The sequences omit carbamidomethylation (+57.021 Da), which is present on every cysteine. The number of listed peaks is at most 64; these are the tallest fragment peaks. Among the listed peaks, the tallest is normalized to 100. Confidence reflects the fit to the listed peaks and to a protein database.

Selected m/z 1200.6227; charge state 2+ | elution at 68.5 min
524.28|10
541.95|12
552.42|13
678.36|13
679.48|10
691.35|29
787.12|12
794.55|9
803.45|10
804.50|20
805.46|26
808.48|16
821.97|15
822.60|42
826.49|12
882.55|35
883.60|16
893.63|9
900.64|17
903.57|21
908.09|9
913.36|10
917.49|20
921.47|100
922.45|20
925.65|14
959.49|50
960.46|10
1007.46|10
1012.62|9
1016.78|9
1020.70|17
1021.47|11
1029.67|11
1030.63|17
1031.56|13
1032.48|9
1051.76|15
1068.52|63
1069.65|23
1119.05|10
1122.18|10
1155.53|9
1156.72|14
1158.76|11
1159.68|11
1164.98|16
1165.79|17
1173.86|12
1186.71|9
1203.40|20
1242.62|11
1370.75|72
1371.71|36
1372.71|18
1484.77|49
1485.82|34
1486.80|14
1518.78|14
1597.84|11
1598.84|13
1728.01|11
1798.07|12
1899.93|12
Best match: YPAGITAEINPDEFPNIQAVLK (very likely, 90%)
Mods: none | Monoisotopic mass: 2399.2373 Da | Precursor mass error: -2.7 ppm | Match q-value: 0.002 | Protein: Long-chain-fatty-acid--CoA ligase (fadD-I, Q88EB7) | Taxon: Pseudomonas putida | Neutral mass: 2399.231 Da | Residues whose order the peaks leave open: P2-T6, A7-E8, P11-D12, P15-K22
Identified fragments:
ion	m/z
b8+	803.45
y8+	882.55
y8+ iso1	883.60
y9-NH3+ or b10-H2O+	1012.62
y9+	1029.67
b10+	1030.63
b10+ iso1	1031.56
y21++	1119.05
y10+	1158.76
b12+	1242.62
y12+	1370.75
y13+	1484.77
y13+ iso1	1485.82
b14+	1518.78
y14+	1597.84
b15-NH3+	1598.84
y16+	1798.07

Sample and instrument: The sample was taken from Pseudomonas putida KT2440. Pull-down eluates or isolated PHA granules run briefly on SDS-PAGE, two gel slices trypsin-digested; nanoLC on Acclaim PepMap C18 (110 min gradient), LTQ-Orbitrap Velos positive mode, top-15 CID. Conditions of this sample: strain: KT2440; material: PHA granules; medium: M63 nitrogen-limited minimal medium with 15 mM sodium octanoate; time: 24 hours; extract: sucrose gradient granule isolation. The sample was digested using trypsin. The mass spectrometer used was LTQ Orbitrap Velos, with CID as the fragmentation method. Fragment m/z values are accurate only to about 0.5.